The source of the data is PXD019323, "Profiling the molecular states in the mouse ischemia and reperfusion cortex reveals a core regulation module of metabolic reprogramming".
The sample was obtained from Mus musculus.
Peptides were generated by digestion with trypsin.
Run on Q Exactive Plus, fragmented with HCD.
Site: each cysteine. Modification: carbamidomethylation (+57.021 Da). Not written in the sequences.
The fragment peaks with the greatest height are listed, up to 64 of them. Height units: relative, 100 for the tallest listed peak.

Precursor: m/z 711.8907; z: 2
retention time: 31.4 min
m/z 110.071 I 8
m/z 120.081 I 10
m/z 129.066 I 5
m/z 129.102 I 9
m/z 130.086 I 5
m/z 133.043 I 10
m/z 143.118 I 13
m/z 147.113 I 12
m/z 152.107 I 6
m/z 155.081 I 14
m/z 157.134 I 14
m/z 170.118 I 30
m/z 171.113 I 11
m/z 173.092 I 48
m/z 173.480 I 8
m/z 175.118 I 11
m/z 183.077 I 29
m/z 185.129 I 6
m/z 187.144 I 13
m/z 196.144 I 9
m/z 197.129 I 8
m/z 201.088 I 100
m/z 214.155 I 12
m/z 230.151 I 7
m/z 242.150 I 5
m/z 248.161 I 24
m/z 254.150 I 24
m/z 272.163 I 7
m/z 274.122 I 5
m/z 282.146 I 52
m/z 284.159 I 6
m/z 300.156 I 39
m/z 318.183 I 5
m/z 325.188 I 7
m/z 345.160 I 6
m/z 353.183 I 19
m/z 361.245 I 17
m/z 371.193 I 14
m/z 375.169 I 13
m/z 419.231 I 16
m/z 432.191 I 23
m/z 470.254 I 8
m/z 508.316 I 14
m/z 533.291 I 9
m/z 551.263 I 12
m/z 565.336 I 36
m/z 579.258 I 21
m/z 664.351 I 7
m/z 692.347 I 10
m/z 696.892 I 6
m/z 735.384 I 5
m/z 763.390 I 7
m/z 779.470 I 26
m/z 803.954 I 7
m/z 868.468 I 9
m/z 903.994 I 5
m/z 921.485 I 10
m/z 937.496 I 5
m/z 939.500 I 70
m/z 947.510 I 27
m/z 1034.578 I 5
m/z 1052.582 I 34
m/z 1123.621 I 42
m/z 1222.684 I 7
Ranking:
1. EAVAICK[+86.0368]GFLTK (highly likely, 90%)
Calculated mass: 1421.7588 Da
Matched intensity: 75%
Bonds covered: 10 of 11
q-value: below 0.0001
Organism: Mus musculus
Measured neutral mass: 1421.767 Da
Residues whose order the peaks leave open: E1-A2
Labelled peaks:
m/z 110.071 I 8 (none)
m/z 120.081 I 10 (Imm-F)
m/z 129.066 I 5 (none)
m/z 129.102 I 9 (y1-H2O)
m/z 130.086 I 5 (y1-NH3)
m/z 133.043 I 10 (Imm-C(cam))
m/z 143.118 I 13 (int(AV-CO))
m/z 147.113 I 12 (y1)
m/z 152.107 I 6 (none)
m/z 155.081 I 14 (none)
m/z 157.134 I 14 (int(AI-CO))
m/z 170.118 I 30 (none)
m/z 171.113 I 11 (int(AV))
m/z 173.092 I 48 (a2)
m/z 173.480 I 8 (none)
m/z 175.118 I 11 (none)
m/z 183.077 I 29 (b2-H2O)
m/z 185.129 I 6 (int(AI))
m/z 187.144 I 13 (none)
m/z 196.144 I 9 (none)
m/z 197.129 I 8 (none)
m/z 201.088 I 100 (b2)
m/z 214.155 I 12 (none)
m/z 230.151 I 7 (y2-H2O)
m/z 242.150 I 5 (int(AVA))
m/z 248.161 I 24 (y2)
m/z 254.150 I 24 (none)
m/z 272.163 I 7 (a3)
m/z 274.122 I 5 (int(IC))
m/z 282.146 I 52 (b3-H2O)
m/z 284.159 I 6 (none)
m/z 300.156 I 39 (b3)
m/z 318.183 I 5 (int(GFL))
m/z 325.188 I 7 (none)
m/z 345.160 I 6 (int(AIC))
m/z 353.183 I 19 (b4-H2O)
m/z 361.245 I 17 (y3)
m/z 371.193 I 14 (b4)
m/z 375.169 I 13 (int(CK[+86.0368]))
m/z 419.231 I 16 (int(K[+86.0368]GF))
m/z 432.191 I 23 (int(CK[+86.0368]G))
m/z 470.254 I 8 (y7 2+)
m/z 508.316 I 14 (y4)
m/z 533.291 I 9 (none)
m/z 551.263 I 12 (none)
m/z 565.336 I 36 (y5)
m/z 579.258 I 21 (int(CK[+86.0368]GF))
m/z 664.351 I 7 (none)
m/z 692.347 I 10 (none)
m/z 696.892 I 6 (none)
m/z 735.384 I 5 (none)
m/z 763.390 I 7 (none)
m/z 779.470 I 26 (y6)
m/z 803.954 I 7 (none)
m/z 868.468 I 9 (none)
m/z 903.994 I 5 (none)
m/z 921.485 I 10 (y7-H2O)
m/z 937.496 I 5 (none)
m/z 939.500 I 70 (y7)
m/z 947.510 I 27 (none)
m/z 1034.578 I 5 (y8-H2O)
m/z 1052.582 I 34 (y8)
m/z 1123.621 I 42 (y9)
m/z 1222.684 I 7 (y10)